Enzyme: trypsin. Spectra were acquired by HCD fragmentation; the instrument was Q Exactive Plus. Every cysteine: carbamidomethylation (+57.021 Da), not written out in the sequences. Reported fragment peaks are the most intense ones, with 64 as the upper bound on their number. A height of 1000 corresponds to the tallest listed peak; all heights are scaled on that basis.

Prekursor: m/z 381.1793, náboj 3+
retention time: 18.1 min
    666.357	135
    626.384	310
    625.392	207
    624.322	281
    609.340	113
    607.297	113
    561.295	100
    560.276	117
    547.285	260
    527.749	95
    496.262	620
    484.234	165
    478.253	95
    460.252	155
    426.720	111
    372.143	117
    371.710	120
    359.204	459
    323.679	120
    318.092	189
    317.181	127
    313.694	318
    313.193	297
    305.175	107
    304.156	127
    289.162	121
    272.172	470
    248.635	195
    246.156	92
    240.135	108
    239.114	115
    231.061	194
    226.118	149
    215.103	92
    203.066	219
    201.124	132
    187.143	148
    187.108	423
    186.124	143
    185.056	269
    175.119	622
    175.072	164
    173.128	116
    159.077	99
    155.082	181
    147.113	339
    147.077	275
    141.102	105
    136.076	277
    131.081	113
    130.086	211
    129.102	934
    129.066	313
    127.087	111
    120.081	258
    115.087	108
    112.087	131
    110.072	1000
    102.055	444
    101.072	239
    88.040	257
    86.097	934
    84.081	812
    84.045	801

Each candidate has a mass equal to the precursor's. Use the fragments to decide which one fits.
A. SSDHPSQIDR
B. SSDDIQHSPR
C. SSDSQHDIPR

Answer: B
b and y ions that find a matching peak: 5 for A, 10 for B and 6 for C.

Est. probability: 99%
Fragment assignments: 175.119 [y1] | 272.172 [y2] | 359.204 [y3] | 496.262 [y4] | 248.635 [y4(2+)] | 624.322 [y5] | 426.720 [y7(2+)] | 484.234 [y8(2+)] | 527.749 [y9(2+)] | 175.072 [b2] | 478.253 [y4-H2O] | 607.297 [y5-NH3] | 147.077 [a2] | 318.092 [internal SDD] | 84.045 [Q-NH3 immonium] | 86.097 [L/I immonium] | 88.040 [D immonium] | 101.072 [Q immonium] | 110.072 [H immonium] | 112.087 [R-NH3 immonium]